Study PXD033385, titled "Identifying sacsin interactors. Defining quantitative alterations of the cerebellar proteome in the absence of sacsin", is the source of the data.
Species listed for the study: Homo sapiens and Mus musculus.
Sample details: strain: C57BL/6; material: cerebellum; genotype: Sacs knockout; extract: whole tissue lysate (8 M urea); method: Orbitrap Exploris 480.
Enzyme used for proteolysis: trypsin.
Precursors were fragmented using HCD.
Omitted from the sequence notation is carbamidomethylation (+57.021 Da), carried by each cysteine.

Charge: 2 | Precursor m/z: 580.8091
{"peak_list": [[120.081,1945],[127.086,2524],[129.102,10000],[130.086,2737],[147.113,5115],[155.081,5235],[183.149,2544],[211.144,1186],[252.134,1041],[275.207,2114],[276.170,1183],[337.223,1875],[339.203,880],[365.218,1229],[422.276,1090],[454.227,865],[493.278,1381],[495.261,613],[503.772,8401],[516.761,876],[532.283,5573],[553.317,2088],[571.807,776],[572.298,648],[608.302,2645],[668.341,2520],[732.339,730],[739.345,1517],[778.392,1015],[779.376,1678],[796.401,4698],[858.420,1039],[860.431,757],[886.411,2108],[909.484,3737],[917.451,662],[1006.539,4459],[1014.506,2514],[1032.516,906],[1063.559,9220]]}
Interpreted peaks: y1 (147.113), y2 (275.207), y3 (422.276), y4 (553.317), y5 (668.341), y6 (796.401), y7 (909.484), y8 (1006.539), y8^2 (503.772), y9 (1063.559), y9^2 (532.283), b2 (155.081), b3 (252.134), b4 (365.218), b5 (493.278), b6 (608.302), b7 (739.345), b8 (886.411), b9 (1014.506), y1-18 (129.102), y1-17 (130.086), y6-18 (778.392), y6-17 (779.376), y8-17^2 (495.261), a2 (127.086), a4 (337.223), a8 (858.420), parent-18^2 (571.807), parent-17^2 (572.298), int PL-28 (183.149), int PL (211.144), int FK (276.170), int PLQ (339.203), int PLQD (454.227), int PLQDMF (732.339), imm F (120.081)
Best candidate: PGPLQDMFKK - near certain
Mass error: -2.0 ppm
Explained intensity: 97%
Neutral mass: 1159.604 Da
Cleavage: one end was not made by the enzyme
Residues whose order the peaks leave open: none